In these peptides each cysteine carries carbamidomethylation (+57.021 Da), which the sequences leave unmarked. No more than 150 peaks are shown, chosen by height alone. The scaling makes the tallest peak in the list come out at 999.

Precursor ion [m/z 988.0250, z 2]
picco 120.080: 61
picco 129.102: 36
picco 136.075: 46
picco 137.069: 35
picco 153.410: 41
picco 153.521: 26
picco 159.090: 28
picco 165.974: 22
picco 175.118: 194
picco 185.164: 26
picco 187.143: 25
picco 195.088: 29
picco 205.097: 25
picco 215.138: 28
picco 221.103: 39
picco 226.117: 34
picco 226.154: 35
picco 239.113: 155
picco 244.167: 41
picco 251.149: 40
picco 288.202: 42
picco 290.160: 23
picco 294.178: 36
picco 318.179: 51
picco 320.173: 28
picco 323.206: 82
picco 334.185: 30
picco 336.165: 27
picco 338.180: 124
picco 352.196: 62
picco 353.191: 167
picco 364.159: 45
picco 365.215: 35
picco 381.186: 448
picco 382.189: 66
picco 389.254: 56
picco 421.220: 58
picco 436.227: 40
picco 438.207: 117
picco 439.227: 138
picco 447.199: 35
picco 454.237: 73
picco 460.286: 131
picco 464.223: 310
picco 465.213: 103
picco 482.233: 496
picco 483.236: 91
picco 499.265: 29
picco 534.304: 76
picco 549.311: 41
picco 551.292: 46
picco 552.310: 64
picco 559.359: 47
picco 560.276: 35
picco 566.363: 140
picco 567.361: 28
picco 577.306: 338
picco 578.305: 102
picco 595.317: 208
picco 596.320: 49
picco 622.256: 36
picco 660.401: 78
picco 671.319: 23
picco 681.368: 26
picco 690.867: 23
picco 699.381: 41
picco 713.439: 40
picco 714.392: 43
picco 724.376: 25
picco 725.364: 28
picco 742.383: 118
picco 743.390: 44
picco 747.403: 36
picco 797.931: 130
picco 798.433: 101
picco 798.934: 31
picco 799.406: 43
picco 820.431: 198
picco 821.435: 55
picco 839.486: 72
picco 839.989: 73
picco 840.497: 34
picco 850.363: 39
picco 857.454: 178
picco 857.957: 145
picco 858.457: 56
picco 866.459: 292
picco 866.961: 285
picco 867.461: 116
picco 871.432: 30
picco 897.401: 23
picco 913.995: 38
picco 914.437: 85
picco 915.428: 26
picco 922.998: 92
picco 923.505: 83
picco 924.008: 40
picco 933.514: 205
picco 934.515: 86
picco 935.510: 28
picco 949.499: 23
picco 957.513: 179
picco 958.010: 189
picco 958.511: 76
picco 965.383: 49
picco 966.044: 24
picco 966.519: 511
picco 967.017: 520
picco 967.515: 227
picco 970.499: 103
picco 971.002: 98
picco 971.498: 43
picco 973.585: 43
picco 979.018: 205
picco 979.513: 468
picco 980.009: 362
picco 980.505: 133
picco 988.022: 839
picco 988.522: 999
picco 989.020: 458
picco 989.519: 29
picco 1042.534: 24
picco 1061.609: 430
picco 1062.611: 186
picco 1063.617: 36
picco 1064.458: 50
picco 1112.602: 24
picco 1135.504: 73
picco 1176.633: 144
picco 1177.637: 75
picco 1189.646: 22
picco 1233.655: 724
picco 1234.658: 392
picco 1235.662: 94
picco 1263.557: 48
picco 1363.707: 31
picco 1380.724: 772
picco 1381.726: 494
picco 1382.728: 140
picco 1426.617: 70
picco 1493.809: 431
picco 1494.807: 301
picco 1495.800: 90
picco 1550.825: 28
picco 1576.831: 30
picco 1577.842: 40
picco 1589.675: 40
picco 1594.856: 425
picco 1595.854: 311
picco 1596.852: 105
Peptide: (carb)-SLHTLFGDKLCTVATLR - 90%
PTMs: carbamylation on the N-terminus; Chemical formula: C86H143N25O26S; Monoisotopic mass: 1974.0357 Da; Precursor mass error: -0.1 ppm; Cleavages seen: 15 of 16; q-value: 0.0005; Protein: Albumin (ALB, P02768); Protein positions: 89-105; Organism: Homo sapiens; Observed mass: 1974.035 Da
Ion assignments:
prec++ isotope 988.52
prec++ 988.02
y12+ 1380.72
y11+ 1233.66
b4+ 482.23
y12+ isotope 1381.73
prec-NH3++ 979.51
prec++ 2nd isotope 989.02
b3+ 381.19
y13+ 1493.81
y9+ 1061.61
y14+ 1594.86
y11+ isotope 1234.66
prec-NH3++ isotope 980.01
b5-H2O+ 577.31
y14+ isotope 1595.85
b4-H2O+ 464.22
y13+ isotope 1494.81
y15++ 866.46
y15++ isotope 866.96
b5+ 595.32
y8+ 933.51
prec-H2O++ 979.02
y7+ 820.43
y1+ 175.12
y9+ isotope 1062.61
y15-H2O++ 857.45
a3+ 353.19
int(HT) 239.11
y15-H2O++ isotope 857.96
y10+ 1176.63
y12+ 2nd isotope 1382.73
prec-NH3++ 2nd isotope 980.51
y4+ 460.29
y14++ 797.93
b6+ 742.38
y15++ 2nd isotope 867.46
y14+ 2nd isotope 1596.85
b5-H2O+ isotope 578.31
y14++ isotope 798.43
y11+ 2nd isotope 1235.66
y16++ 923.00
b4+ isotope 483.24
y13+ 2nd isotope 1495.80
y8+ isotope 934.52
b8+ 914.44
y16++ isotope 923.51
y6+ 660.40
y10+ isotope 1177.64
a4+ 454.24
b3+ isotope 382.19
int(LHT) 352.20
F immonium 120.08
y15-H2O++ 2nd isotope 858.46
y7+ isotope 821.44
int(LFG) 318.18
b5+ isotope 596.32
y5+ 559.36
b6+ isotope 743.39
a6+ 714.39
b7+ 799.41
y2+ 288.20
y14-NH3+ 1577.84
int(LH) 251.15
y16++ 2nd isotope 924.01
int(HT-H2O) 221.10
y16-H2O++ 914.00
y9+ 2nd isotope 1063.62
y13++ 747.40
b2-H2O+ 226.12
y12-NH3+ 1363.71
y14++ 2nd isotope 798.93
y14-H2O+ 1576.83
int(LHT-H2O) 334.19
prec++ 3rd isotope 989.52
int(HTLF) 499.27
int(TL) 215.14
y8+ 2nd isotope 935.51
b6-H2O+ 724.38
int(FG) 205.10
int(TL-CO) 187.14
b9+ 1042.53
y12++ 690.87

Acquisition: This sample is of Homo sapiens origin. Peptides were generated by digestion with trypsin. Spectra from Q Exactive HF, fragmentation method HCD.